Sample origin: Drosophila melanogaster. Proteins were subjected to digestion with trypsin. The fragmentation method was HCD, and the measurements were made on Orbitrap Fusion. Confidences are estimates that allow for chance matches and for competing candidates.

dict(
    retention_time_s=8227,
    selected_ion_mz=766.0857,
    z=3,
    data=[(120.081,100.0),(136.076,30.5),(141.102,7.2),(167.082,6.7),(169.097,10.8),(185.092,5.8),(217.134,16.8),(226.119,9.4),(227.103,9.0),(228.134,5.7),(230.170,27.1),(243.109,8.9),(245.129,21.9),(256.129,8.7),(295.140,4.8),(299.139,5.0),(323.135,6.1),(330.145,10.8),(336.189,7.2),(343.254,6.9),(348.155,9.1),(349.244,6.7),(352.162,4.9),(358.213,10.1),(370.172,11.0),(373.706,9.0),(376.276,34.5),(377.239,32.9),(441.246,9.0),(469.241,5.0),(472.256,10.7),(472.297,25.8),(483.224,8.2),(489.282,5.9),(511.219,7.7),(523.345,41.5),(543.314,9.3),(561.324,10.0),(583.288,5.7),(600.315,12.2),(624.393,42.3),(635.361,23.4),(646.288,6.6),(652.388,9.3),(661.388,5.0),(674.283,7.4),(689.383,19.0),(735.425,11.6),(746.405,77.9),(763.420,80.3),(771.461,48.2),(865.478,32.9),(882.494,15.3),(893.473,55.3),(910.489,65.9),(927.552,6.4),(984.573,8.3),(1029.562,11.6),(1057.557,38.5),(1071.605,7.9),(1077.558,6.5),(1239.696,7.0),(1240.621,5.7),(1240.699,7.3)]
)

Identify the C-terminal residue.
Lysine, i.e. K.

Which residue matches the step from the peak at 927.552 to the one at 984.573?
gap=57.021; residue=glycine (G); residue mass=57.021

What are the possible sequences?
[TMT6plex]-LEYQFFPASGGVFTFK[TMT6plex]
P(correct): 99%

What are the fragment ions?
{"immonium F": 120.08, "immonium Y": 136.08, "int(PA-CO)": 141.10, "int(PA)": 169.10, "int(FP-CO)": 217.13, "cleaved tag": 230.17, "int(FP)": 245.13, "int(PAS)": 256.13, "b1": 343.25, "int(PASGG)": 370.17, "y1": 376.28, "int(PASGGV)": 469.24, "b2": 472.30, "y2": 523.35, "y3": 624.39, "b3": 635.36, "a4": 735.43, "b4": 763.42, "y4": 771.46, "a5": 882.49, "b5": 910.49, "y6": 927.55, "y7": 984.57, "a6": 1029.56, "b6": 1057.56, "y8": 1071.61, "y10": 1239.70, "y10 isotope": 1240.70}